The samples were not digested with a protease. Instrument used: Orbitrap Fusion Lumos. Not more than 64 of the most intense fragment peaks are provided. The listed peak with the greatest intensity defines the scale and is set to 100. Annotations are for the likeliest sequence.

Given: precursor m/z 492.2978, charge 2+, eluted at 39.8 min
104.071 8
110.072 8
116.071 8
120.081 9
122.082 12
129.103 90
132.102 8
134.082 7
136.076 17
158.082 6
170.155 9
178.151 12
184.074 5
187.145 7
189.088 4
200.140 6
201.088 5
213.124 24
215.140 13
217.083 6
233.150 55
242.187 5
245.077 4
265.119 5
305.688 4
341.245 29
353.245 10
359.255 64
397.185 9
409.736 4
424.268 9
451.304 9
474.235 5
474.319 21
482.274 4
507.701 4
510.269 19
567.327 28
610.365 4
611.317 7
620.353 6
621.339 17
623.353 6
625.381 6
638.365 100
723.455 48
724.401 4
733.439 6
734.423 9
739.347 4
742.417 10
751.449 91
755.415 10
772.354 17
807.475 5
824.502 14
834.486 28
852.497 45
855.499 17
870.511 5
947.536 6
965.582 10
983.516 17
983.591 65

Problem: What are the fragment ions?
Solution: 132.102 (y1 +L), 233.150 (y2 +T), 742.417 (y7), 855.499 (y8 +L), 242.187 (b2 +KL), 567.327 (b5 +TSH), 638.365 (b6 +A), 751.449 (b7 +I), 852.497 (b8 +T), 215.140 (y2-H2O), 623.353 (y6-H2O), 724.401 (y7-H2O), 620.353 (b6-H2O), 621.339 (b6-NH3), 733.439 (b7-H2O), 734.423 (b7-NH3), 834.486 (b8-H2O), 723.455 (a7), 824.502 (a8), 983.591 (p), 189.088 (int. TS), 397.185 (int. TSHA), 110.072 (Imm-H)

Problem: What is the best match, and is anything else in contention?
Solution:
1) KLTSHAITL	99%

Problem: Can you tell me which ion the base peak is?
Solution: The peak at m/z 638.365 comes from b6, that is, the first 6 residues (KLTSHA), charge 1+.

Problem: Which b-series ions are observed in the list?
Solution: b2, b5, b6, b7 and b8.

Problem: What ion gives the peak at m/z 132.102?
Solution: That peak, m/z 132.102, is y1: the last residue (L), charge 1+.